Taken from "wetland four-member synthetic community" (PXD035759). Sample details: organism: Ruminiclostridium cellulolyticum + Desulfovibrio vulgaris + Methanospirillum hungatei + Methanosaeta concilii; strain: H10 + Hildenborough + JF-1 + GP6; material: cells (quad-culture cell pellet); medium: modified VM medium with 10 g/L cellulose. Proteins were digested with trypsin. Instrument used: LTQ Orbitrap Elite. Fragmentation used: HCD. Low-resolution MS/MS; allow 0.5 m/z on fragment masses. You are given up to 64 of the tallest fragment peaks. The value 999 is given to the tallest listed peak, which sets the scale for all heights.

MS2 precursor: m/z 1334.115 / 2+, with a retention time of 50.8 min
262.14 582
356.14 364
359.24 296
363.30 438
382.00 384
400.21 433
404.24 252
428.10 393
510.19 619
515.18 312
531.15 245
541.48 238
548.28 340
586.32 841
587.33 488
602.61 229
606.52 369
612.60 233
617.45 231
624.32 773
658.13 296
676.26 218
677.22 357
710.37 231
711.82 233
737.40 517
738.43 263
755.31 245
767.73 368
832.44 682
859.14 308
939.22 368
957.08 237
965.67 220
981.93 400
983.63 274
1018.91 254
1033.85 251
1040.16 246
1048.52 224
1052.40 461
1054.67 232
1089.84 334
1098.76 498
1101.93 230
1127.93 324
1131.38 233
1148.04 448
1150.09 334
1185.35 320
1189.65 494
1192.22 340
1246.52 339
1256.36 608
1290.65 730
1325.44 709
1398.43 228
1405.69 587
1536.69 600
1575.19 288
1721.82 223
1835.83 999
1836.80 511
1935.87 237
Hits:
1) GVKDDAFVNNAMDTYTSTLNFTDK (99%)
PTMs: none
Molecular formula: C115H175N29O42S
Theoretical neutral mass: 2666.2170 Da
Explained intensity: 48%
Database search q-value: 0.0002
Protein match: SLH domain-containing protein (Ccel_3398, B8I1Q1)
Residues: 623-646
Residues the ladder does not order: G1-V2, F7-V8, N10-A11, Y15-T18, D23-K24
Marked peaks: [(262.14, "y2"), (363.30, "y3"), (400.21, "b4"), (510.19, "y4"), (515.18, "b5"), (586.32, "b6"), (624.32, "y5"), (737.40, "y6"), (738.43, "y6 13C"), (832.44, "b8"), (957.08, "b18-18^2"), (1131.38, "b11"), (1189.65, "y10"), (1192.22, "y21^2"), (1256.36, "y22^2"), (1290.65, "y11"), (1325.44, "precursor-18^2"), (1405.69, "y12"), (1536.69, "y13"), (1721.82, "y15"), (1835.83, "y16"), (1836.80, "y16 13C")]